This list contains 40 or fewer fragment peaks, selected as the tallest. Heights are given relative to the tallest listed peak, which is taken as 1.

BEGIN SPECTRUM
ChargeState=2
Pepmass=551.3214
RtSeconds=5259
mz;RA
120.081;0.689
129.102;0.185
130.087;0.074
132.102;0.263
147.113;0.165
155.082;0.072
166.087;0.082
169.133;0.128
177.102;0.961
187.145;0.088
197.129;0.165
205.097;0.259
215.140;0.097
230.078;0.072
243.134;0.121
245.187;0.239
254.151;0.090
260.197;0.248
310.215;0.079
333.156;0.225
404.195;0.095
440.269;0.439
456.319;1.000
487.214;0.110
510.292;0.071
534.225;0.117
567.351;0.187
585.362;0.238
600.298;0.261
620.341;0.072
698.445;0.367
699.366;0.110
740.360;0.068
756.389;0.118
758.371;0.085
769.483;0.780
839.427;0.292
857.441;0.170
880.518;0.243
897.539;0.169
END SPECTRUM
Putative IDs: {"GFQALEPVLK": 0.99}
PTMs: none
Elemental formula: C52H84N12O14
Calculated monoisotopic mass: 1100.6230 Da
Precursor mass error: +4.8 ppm
Bonds covered: 7 of 9
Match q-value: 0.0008
Observed mass: 1100.628 Da
Residues whose order the peaks leave open: G1-F2, P7-V8
Peak assignments:
| m/z | ion |
|---|---|
| 456.319 | y4 |
| 177.102 | a2 |
| 769.483 | y7 |
| 120.081 | imm(F) |
| 440.269 | y8-H2O^2+ |
| 698.445 | y6 |
| 205.097 | b2 |
| 260.197 | y2 |
| 880.518 | y8-NH3 |
| 585.362 | y5 |
| 333.156 | b3 |
| 567.351 | y5-H2O |
| 129.102 | y1-H2O |
| 897.539 | y8 |
| 197.129 | internal-PV |
| 147.113 | y1 |
| 169.133 | internal-PV-CO |
| 243.134 | internal-LE |
| 215.140 | internal-LE-CO |
| 404.195 | b4 |
| 310.215 | internal-PVL |
| 130.087 | y1-NH3 |

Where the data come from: Material from Danio rerio was analysed. Experimental condition: material: gut; genotype: wild type. The peptides come from proteins digested with trypsin. Run on Orbitrap Exploris 480, fragmented with HCD.